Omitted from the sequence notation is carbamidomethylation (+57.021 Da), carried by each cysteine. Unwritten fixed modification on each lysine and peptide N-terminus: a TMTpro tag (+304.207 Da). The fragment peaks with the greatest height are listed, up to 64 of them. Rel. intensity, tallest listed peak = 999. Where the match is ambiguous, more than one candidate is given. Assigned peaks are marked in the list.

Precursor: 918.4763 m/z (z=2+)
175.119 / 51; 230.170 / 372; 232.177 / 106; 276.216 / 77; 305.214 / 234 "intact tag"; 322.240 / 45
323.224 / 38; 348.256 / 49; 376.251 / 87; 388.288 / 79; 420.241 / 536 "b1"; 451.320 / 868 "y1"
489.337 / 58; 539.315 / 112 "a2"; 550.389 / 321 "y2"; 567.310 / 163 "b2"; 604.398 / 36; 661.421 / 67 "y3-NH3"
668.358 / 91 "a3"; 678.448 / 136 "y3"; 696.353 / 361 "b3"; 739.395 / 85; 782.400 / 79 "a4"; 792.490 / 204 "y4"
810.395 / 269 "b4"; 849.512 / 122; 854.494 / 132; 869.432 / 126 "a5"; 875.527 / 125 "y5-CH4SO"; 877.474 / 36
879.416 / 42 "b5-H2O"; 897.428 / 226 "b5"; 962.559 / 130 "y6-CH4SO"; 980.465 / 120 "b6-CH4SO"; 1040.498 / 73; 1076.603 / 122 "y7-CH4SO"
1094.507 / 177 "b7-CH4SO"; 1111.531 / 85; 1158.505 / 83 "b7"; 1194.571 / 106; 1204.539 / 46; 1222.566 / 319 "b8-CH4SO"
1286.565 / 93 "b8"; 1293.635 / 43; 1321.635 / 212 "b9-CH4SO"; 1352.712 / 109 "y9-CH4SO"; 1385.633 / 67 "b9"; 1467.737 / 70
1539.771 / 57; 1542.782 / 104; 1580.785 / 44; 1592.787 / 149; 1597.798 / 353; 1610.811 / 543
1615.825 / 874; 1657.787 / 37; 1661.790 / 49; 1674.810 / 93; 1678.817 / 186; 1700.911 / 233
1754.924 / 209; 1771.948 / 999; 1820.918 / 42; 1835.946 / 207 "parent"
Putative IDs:
* DFENSM[Oxidation]NQVK: near certain, 99%
Modified residues: oxidation on M6 | Molecular formula: C66[13C]14H128N16[15N]4O26S | Calculated monoisotopic mass: 1834.9380 Da | Explained intensity: 49% | Species: Homo sapiens

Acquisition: The sample is from Homo sapiens. Protease for the digest: trypsin. Instrument = Q Exactive HF-X. Fragments with a clear isotope pattern were recalculated as singly charged ions.